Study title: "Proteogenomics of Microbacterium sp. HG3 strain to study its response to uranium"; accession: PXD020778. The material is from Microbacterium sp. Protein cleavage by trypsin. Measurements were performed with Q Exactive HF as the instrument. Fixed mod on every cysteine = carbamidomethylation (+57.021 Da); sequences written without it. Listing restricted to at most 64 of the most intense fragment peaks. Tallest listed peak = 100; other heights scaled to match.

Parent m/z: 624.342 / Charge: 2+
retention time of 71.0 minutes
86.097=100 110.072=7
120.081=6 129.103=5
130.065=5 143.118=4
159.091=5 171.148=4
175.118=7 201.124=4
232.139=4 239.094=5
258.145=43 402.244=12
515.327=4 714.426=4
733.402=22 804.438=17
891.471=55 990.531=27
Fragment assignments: 175.12 y1, 232.14 y2, 402.24 y4, 515.33 y5, 733.40 y7, 804.44 y8, 891.47 y9, 990.53 y10, 258.15 b3, 86.10 immonium L/I
ID: SGIVSASMLGLGR
Assignment confidence: 99%
Other contenders: none in contention
PTMs: none
Formula: C52H94N16O17S
Neutral mass: 1246.669 Da
Stretches of unproven order: S1-I3, S7-M8, G10-L11